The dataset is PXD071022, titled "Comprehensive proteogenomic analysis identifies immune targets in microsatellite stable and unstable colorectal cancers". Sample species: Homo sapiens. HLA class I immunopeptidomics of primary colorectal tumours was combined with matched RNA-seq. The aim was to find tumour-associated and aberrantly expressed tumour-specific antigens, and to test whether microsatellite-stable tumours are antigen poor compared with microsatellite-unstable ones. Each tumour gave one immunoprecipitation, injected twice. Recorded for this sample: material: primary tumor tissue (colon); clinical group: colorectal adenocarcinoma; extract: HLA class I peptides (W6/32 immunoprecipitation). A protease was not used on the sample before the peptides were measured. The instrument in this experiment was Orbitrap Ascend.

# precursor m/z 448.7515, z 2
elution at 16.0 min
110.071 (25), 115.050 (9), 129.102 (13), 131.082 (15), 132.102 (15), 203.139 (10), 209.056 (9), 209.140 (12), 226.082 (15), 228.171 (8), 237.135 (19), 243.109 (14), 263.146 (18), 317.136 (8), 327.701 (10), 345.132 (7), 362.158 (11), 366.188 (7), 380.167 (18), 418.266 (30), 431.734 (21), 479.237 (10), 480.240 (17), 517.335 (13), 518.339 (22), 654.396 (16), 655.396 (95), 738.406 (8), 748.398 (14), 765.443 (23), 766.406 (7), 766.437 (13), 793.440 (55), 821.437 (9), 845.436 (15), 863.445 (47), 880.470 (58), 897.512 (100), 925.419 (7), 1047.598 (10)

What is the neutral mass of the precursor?
That works out to 895.488 Da: (m/z − 1.00728) × 2.

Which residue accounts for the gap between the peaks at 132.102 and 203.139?
A gap of 71.037 fits alanine (A), residue mass 71.037.

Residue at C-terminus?
Leucine or isoleucine (L/I)

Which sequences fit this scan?
NQHVKSAL (confidence 0.99)

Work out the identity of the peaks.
[(110.071, "imm. H"), (132.102, "y1"), (203.139, "y2"), (226.082, "b2-NH3"), (243.109, "b2"), (327.701, "y6^2"), (362.158, "b3-H2O"), (380.167, "b3"), (418.266, "y4"), (479.237, "b4"), (517.335, "y5"), (654.396, "y6")]